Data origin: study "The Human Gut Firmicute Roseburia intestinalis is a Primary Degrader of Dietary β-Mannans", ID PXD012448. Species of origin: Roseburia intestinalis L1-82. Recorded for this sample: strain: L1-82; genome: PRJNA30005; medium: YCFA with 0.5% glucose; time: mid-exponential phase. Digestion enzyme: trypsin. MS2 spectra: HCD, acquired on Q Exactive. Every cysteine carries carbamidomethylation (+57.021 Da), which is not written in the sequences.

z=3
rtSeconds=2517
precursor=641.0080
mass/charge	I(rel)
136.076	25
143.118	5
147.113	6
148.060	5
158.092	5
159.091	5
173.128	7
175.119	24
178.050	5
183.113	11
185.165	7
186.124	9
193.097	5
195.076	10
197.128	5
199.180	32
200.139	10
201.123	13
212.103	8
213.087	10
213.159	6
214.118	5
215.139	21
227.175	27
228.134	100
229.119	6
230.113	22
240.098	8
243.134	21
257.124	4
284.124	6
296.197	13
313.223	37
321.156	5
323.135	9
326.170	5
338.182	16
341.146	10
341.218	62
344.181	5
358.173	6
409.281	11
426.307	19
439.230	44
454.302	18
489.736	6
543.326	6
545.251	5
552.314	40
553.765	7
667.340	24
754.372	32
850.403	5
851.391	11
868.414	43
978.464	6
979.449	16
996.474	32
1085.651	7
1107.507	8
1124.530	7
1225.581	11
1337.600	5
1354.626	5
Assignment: GGLLILETQQNSDITYR (prob. 99%)
PTMs: none
Chemical formula: C83H137N23O29
Monoisotopic mass: 1919.9953 Da
Precursor mass error: +3.6 ppm
Intensity explained: 82%
Bond coverage: 14 of 16
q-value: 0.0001
Neutral mass: 1920.002 Da
Order taken from the database: G1-L3
Annotated peaks: 136.076 (immonium Y), 158.092 (y1-NH3), 175.119 (y1), 197.128 (internal-IT-H2O), 199.180 (internal-LL-CO), 200.139 (a3), 201.123 (internal-DI-CO), 212.103 (internal-TQ-H2O), 215.139 (internal-IT), 227.175 (internal-LL), 228.134 (b3), 229.119 (internal-DI), 230.113 (internal-TQ), 243.134 (internal-LE), 257.124 (internal-QQ), 313.223 (a4), 321.156 (y2-NH3), 326.170 (internal-LET-H2O), 338.182 (y2), 341.218 (b4), 344.181 (internal-LET), 358.173 (internal-TQQ), 426.307 (a5), 439.230 (y3), 454.302 (b5), 489.736 (y8-H2O(2+)), 552.314 (y4), 553.765 (y9-H2O(2+)), 667.340 (y5), 754.372 (y6), 850.403 (y7-H2O), 851.391 (y7-NH3), 868.414 (y7), 978.464 (y8-H2O), 979.449 (y8-NH3), 996.474 (y8), 1107.507 (y9-NH3), 1124.530 (y9), 1225.581 (y10), 1337.600 (y11-NH3), 1354.626 (y11)